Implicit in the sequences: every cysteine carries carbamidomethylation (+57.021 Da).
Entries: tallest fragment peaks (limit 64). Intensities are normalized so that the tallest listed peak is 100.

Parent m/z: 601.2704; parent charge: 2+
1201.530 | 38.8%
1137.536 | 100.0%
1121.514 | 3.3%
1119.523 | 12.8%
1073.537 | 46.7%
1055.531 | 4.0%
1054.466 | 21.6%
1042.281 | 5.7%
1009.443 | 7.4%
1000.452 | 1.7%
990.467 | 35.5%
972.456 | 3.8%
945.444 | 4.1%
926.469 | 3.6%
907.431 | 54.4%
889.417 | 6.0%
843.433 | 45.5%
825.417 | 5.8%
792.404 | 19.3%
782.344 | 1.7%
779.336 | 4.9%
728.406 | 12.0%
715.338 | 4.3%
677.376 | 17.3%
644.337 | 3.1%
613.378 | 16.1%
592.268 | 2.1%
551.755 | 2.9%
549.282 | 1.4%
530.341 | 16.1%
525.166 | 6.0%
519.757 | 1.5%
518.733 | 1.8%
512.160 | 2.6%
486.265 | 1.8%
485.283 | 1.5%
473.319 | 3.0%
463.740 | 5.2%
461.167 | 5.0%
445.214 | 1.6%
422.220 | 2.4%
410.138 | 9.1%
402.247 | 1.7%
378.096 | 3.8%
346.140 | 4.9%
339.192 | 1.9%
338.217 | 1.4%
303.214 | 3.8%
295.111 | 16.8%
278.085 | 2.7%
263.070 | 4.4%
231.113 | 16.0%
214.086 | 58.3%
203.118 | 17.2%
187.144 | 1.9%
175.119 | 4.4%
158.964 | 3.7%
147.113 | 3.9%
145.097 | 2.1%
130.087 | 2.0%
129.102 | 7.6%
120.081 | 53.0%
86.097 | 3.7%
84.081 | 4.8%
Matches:
1. FM(ox)DDM(ox)GGLRK	0.99
Modifications: oxidation on M2 and oxidation on M5
Theoretical neutral mass: 1200.5267 Da
Share of listed intensity explained: 57%
Cleavages seen: 8 of 9
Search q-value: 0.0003
Taxon: Candidatus Nitrosocaldus
Stretches of unproven order: G7-L8
Annotation: 84.08 [K-NH3 immonium], 86.10 [L/I immonium], 120.08 [F immonium], 129.10 [y1-H2O], 130.09 [y1-NH3], 147.11 [y1], 231.11 [b2-CH4SO], 295.11 [b2], 303.21 [y2], 339.19 [y6^2], 346.14 [b3-CH4SO], 378.10 [internal M(ox)DD], 410.14 [b3], 445.21 [y8-H2O^2], 461.17 [b4-CH4SO], 473.32 [y4], 518.73 [y9-H2O^2], 525.17 [b4], 530.34 [y5], 592.27 [prec-H2O^2], 613.38 [y6-CH4SO], 677.38 [y6], 728.41 [y7-CH4SO], 792.40 [y7], 843.43 [y8-CH4SO], 889.42 [y8-H2O], 907.43 [y8], 990.47 [y9-CH4SO], 1054.47 [y9], 1201.53 [prec]

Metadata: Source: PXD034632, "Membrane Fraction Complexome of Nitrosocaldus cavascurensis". Taxon: Candidatus Nitrosocaldus cavascurensis. Recorded for this sample: material: cell membrane fraction; medium: freshwater medium with 1 mM ammonium chloride and 1 mM pyruvate; setting: bioreactor batch culture at 68 °C, pH 7.0; extract: n-dodecyl-beta-D-maltoside solubilized membrane proteins, blue-native PAGE gel bands. The protease here was trypsin. Acquired on Q Exactive HF. Processing: isotope clusters collapsed and converted to charge 1; other peaks left as measured.